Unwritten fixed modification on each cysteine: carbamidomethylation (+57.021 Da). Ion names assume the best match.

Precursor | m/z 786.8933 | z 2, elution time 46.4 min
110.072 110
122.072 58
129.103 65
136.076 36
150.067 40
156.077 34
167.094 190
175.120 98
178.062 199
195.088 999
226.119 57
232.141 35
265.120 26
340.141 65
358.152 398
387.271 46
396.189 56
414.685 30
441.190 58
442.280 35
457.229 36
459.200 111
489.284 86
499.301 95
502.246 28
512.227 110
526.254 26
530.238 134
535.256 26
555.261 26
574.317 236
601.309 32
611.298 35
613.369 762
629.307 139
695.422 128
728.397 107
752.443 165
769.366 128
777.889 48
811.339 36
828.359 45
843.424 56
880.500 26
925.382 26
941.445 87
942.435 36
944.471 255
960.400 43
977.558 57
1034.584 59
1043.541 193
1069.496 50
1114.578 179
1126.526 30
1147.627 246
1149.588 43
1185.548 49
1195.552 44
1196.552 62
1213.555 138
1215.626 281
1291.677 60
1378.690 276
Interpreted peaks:
| m/z | ion |
|---|---|
| 110.072 | imm H |
| 136.076 | imm Y |
| 167.094 | a2 |
| 175.120 | y1 |
| 195.088 | b2 |
| 265.120 | internal-YT |
| 340.141 | b3-H2O |
| 358.152 | b3 |
| 387.271 | y3 |
| 441.190 | b4-H2O |
| 459.200 | b4 |
| 502.246 | a5 |
| 512.227 | b5-H2O |
| 530.238 | b5 |
| 601.309 | a6 |
| 611.298 | b6-H2O |
| 613.369 | y5 |
| 629.307 | b6 |
| 728.397 | y6 |
| 777.889 | precursor-H2O^2 |
| 843.424 | y7 |
| 944.471 | y8 |
| 1043.541 | y9 |
| 1114.578 | y10 |
| 1215.626 | y11 |
| 1378.690 | y12 |
Top hit: GHYTAVTDDPEVIR
ID confidence: 99%
Modifications: none; Monoisotopic mass: 1571.7580 Da

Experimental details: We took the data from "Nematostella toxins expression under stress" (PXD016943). Derived from Nematostella vectensis. Three female polyps per tube frozen in liquid nitrogen, lysed in 8 M urea/400 mM ammonium bicarbonate, centrifuged, BCA assay; 10 µg protein analysed by LC-MS/MS on Q Exactive Plus, label-free quantification, technical triplicates. The sample: material: whole polyps (3 females pooled); strain: North Carolina population; treatment: control (20 °C, normal conditions). The protein sample was treated with trypsin for digestion. Acquired with HCD fragmentation.